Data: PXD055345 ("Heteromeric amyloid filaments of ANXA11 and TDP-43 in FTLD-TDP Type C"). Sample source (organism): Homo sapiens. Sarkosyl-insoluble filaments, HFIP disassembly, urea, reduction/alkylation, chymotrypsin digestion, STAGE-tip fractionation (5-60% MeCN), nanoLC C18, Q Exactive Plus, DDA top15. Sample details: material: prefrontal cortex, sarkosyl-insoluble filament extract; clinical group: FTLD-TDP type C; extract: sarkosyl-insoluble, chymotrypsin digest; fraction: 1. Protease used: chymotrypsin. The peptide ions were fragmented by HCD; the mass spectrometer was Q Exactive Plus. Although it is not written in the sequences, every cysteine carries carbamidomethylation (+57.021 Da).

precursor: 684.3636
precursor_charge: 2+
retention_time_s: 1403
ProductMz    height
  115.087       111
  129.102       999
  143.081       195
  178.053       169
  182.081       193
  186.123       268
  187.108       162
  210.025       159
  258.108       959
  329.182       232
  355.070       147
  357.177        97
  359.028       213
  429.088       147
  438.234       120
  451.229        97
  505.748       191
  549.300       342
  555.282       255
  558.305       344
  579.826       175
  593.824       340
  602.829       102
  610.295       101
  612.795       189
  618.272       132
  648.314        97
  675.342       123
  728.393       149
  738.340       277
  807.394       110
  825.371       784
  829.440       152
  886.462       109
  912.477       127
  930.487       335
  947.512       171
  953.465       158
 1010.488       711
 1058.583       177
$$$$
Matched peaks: y1 = 182.081, y4 = 438.234, b6 = 728.393, b7 = 829.440, b8 = 930.487, b9 = 1058.583, b10++ = 558.305, b11++ = 593.824, b8-H2O = 912.477, b10-H2O++ = 549.300
Potential peptides: {"LIRESETTKGAY": 0.99}
Modifications: none; Formula: C59H98N16O21; Matched intensity: 23%; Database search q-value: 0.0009; Stretches of unproven order: L1-E6
Likely co-fragmented peptide: AADVGKSGTEREF (2+), giving b2 = 143.081, b3 = 258.108, b4 = 357.177, y3 = 451.229, y6 = 738.340, y7 = 825.371, y8 = 953.465, y9 = 1010.488